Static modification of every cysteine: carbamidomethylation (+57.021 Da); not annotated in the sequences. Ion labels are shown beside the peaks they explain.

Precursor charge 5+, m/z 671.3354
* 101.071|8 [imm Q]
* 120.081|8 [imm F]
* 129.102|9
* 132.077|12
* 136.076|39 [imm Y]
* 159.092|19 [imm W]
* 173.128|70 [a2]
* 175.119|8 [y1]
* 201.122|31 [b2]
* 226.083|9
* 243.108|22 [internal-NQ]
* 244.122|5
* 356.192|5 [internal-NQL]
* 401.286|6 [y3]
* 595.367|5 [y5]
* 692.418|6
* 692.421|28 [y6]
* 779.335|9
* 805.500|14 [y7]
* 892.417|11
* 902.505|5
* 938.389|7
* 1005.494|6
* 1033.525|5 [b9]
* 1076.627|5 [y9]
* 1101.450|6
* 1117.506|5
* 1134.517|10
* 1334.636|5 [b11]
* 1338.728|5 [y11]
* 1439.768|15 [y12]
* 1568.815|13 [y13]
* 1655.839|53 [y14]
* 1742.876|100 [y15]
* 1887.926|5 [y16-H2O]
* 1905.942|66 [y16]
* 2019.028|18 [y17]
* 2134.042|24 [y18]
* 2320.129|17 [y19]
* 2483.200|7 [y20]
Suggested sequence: TVNQLADKYWDLYSSETFDRDLPGHLLR
Probability: 99%
Modifications: none | Elemental formula: C151H226N40O47 | Calculated mass: 3351.6524 Da | Bond coverage: 17 of 27 | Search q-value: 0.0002 | Protein: Phospholipase D (E5676_scaffold655G001730, A0A5D3E0E7) | Protein's organism: Cucumis melo

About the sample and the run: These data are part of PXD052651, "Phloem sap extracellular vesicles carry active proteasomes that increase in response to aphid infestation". The sample was obtained from Cucumis melo var. momordica. The sample: material: phloem sap extracellular vesicles. The digesting enzyme was trypsin. Acquired on TripleTOF 5600.